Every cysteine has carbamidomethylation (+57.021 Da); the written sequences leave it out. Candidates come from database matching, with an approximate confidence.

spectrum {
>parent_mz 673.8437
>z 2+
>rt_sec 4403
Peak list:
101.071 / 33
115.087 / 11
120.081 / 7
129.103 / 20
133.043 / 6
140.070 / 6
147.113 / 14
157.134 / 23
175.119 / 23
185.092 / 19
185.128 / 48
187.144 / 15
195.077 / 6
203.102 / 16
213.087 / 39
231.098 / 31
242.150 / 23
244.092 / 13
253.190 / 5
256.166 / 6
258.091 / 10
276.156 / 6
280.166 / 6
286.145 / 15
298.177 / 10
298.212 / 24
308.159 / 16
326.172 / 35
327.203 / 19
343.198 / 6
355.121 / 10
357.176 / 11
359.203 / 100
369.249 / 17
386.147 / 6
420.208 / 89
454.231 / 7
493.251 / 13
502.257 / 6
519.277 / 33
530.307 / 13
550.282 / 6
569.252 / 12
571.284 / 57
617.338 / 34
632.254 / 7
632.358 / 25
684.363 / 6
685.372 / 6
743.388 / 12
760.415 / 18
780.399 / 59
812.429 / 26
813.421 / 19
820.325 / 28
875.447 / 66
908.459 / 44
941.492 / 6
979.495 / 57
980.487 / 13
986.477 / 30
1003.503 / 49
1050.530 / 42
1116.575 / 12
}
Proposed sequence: ETIQDQLVGSEK, secure
Cleavages seen: 9 of 11 | Source protein: Tumor necrosis factor receptor superfamily member 10D (TNFRSF10D, Q9UBN6) | Protein positions: 360-371 | Organism: Homo sapiens | Order not fixed by the main ion series: E1-T2, G9-S10
Annotation: y1 at 147.11 | y2 at 276.16 | y4 at 420.21 | y5 at 519.28 | y6 at 632.36 | y7 at 760.42 | y8 at 875.45 | y9 at 1003.50 | y9(2+) at 502.26 | b2 at 231.10 | y1-18 at 129.10 | y7-17 at 743.39 | y9-17 at 986.48 | y9-18(2+) at 493.25 | y10-17(2+) at 550.28 | b2-18 at 213.09 | b3-18 at 326.17 | b4-18 at 454.23 | b5-18 at 569.25 | a2 at 203.10 | internal TIQ at 343.20 | internal IQD at 357.18 | imm(Q) at 101.07

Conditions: This one is from Homo sapiens. Sample conditions: strain: OVCAR433; material: exosomes from cell culture; health: epithelial ovarian cancer; method: Q Exactive LC-MS/MS. Proteins were subjected to digestion with trypsin. Fragmentation technique: HCD.